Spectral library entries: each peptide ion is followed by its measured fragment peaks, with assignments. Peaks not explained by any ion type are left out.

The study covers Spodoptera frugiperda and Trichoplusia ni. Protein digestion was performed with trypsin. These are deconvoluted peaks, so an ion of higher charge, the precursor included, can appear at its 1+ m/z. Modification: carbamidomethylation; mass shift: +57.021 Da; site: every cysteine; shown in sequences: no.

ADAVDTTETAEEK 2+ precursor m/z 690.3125
peak 129.10 974 = y1-H2O
peak 130.09 206 = y1-NH3
peak 147.11 341 = y1
peak 159.08 399 = a2
peak 187.07 931 = b2
peak 230.11 325 = a3
peak 240.10 121 = b3-H2O
peak 258.11 999 = b3
peak 258.14 294 = y2-H2O
peak 276.15 250 = y2
peak 286.14 190 = int(DAV)
peak 387.19 217 = y3-H2O
peak 405.20 150 = y3
peak 476.23 292 = y4
peak 577.28 344 = y5
peak 706.32 163 = y6
peak 807.37 288 = y7
peak 908.42 367 = y8
peak 1005.43 183 = y9-H2O
peak 1023.45 849 = y9
peak 1122.51 308 = y10
Estimated confidence: near certain

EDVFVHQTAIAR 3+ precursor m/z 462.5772
peak 110.07 549 = immonium H
peak 120.08 698 = immonium F
peak 157.13 42 = int(AI-CO)
peak 158.09 262 = y1-NH3
peak 175.12 223 = y1
peak 185.13 33 = int(AI)
peak 187.11 84 = int(DV-CO)
peak 209.14 57 = int(VH-CO)
peak 215.10 31 = int(DV)
peak 217.08 57 = a2
peak 219.15 206 = int(VF-CO)
peak 227.07 133 = b2-H2O
peak 229.13 71 = y2-NH3
peak 237.14 187 = int(VH)
peak 245.08 86 = b2
peak 246.16 106 = y2
peak 247.14 69 = int(VF)
peak 266.13 132 = int(HQ)
peak 326.13 31 = b3-H2O
peak 359.24 177 = y3
peak 365.19 41 = int(VHQ)
peak 384.20 109 = int(FVH)
peak 430.28 137 = y4
peak 531.33 387 = y5
peak 571.32 90 = y10++
peak 641.37 76 = y6-H2O
peak 642.36 108 = y6-NH3
peak 659.38 611 = y6
peak 778.43 158 = y7-H2O
peak 779.42 31 = y7-NH3
peak 796.44 999 = y7
peak 878.49 59 = y8-NH3
peak 895.51 144 = y8
peak 1042.58 115 = y9
Estimated confidence: near certain

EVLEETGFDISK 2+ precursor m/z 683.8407
peak 120.08 215 = immonium F
peak 129.10 286 = y1-H2O
peak 130.09 107 = y1-NH3
peak 147.11 191 = y1
peak 159.08 40 = int(TG)
peak 185.16 68 = int(VL-CO)
peak 201.12 999 = a2
peak 205.10 32 = int(GF)
peak 211.11 147 = b2-H2O
peak 213.09 48 = int(ET-H2O)
peak 213.16 40 = int(VL)
peak 215.14 230 = int(LE-CO)
peak 216.13 52 = y2-H2O
peak 229.12 441 = b2
peak 231.10 42 = int(ET)
peak 234.14 290 = y2
peak 241.08 61 = int(EE-H2O)
peak 243.13 316 = int(LE)
peak 259.09 89 = int(EE)
peak 320.12 123 = int(GFD)
peak 324.19 127 = b3-H2O
peak 342.20 56 = b3
peak 347.23 162 = y3
peak 372.18 71 = int(LEE)
peak 421.17 194 = int(TGFD)
peak 462.26 161 = y4
peak 609.33 64 = y5
peak 666.34 210 = y6
peak 767.39 259 = y7
peak 878.42 100 = y8-H2O
peak 896.43 212 = y8
peak 1007.46 91 = y9-H2O
peak 1025.48 213 = y9
peak 1138.56 147 = y10
Estimated confidence: near certain

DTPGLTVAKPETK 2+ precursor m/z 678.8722
peak 127.09 76 = int(PG-CO)
peak 129.10 326 = y1-H2O
peak 130.09 105 = y1-NH3
peak 147.11 186 = y1
peak 155.08 723 = int(PG)
peak 189.09 295 = a2
peak 200.14 136 = int(AK)
peak 201.12 70 = int(TV)
peak 215.14 52 = int(LT)
peak 217.08 124 = b2
peak 227.10 87 = int(PE)
peak 230.15 78 = y2-H2O
peak 248.16 411 = y2
peak 268.17 419 = int(PGL)
peak 272.16 69 = int(GLT)
peak 328.15 72 = int(PET)
peak 353.15 59 = b4-H2O
peak 369.21 203 = int(TPGL)
peak 456.25 129 = y4-H2O
peak 468.28 84 = int(PGLTV)
peak 474.26 917 = y4
peak 539.32 76 = int(PGLTVA)
peak 602.35 206 = y5
peak 673.39 438 = y6
peak 772.46 359 = y7
peak 855.49 58 = y8-H2O
peak 873.50 591 = y8
peak 986.59 180 = y9
peak 1043.61 371 = y10
peak 1122.65 170 = y11-H2O
peak 1140.66 999 = y11
Estimated confidence: near certain